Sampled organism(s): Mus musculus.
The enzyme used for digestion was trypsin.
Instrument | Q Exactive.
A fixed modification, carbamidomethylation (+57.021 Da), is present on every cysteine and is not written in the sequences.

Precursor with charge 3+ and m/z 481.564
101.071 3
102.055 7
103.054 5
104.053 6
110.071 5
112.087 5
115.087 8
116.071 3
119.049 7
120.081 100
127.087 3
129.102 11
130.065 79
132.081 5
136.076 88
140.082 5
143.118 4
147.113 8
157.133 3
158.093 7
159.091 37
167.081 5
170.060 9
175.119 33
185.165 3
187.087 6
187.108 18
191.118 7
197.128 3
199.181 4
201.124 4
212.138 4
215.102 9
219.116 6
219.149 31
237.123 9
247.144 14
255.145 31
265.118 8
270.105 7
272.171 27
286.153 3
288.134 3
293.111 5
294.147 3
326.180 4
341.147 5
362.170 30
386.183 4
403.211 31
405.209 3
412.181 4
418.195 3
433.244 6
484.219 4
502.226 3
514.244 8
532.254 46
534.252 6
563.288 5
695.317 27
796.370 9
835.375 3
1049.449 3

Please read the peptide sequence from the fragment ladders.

The 3+ precursor ion, m/z 481.564, has neutral mass 1441.670 Da.

y ladder, starting at 19.018 for water plus a proton, read from the C-terminus:
y1 175.119: +156.101 = R
y2 272.171: +97.052 = P
y3 403.211: +131.040 = M
y4 532.254: +129.043 = E
y5 695.317: +163.063 = Y
y6 796.370: +101.053 = T
MH+ exceeds the last y ion by 646.31, corresponding to unidentified residues

b ions: N-terminus first, starting mass one proton (1.007):
b2 247.144: +246.137 = a gap consistent with F + V
b3 362.170: +115.026 = D

b 362.170 plus y 796.370 differs from the neutral mass plus two protons by 285.14 = a gap consistent with E + R, or V + W

So far the sequence reads [gap 246.137]D[gap 285.14]TYEMPR, with masses in place of the unread parts.

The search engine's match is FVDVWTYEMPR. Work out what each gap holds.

FV weighs 246.137, for the gap of 246.137.
VW weighs 285.148, for the gap of 285.14.
Peptide mass: 1441.670 Da (calculated).

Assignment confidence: 0.99
Fragment annotation: 175.119 y1, 272.171 y2, 403.211 y3, 532.254 y4, 695.317 y5, 796.370 y6, 247.144 b2, 362.170 b3, 158.093 y1-NH3, 255.145 y2-NH3, 386.183 y3-NH3, 514.244 y4-H2O, 219.149 a2, 187.108 int(VD-CO), 215.102 int(VD), 237.123 int(TY-CO), 265.118 int(TY), 286.153 int(VW), 288.134 int(WT), 293.111 int(YE), 502.226 int(DVWT), 102.055 E immonium, 104.053 M immonium, 112.087 R-NH3 immonium, 120.081 F immonium, 136.076 Y immonium, 159.091 W immonium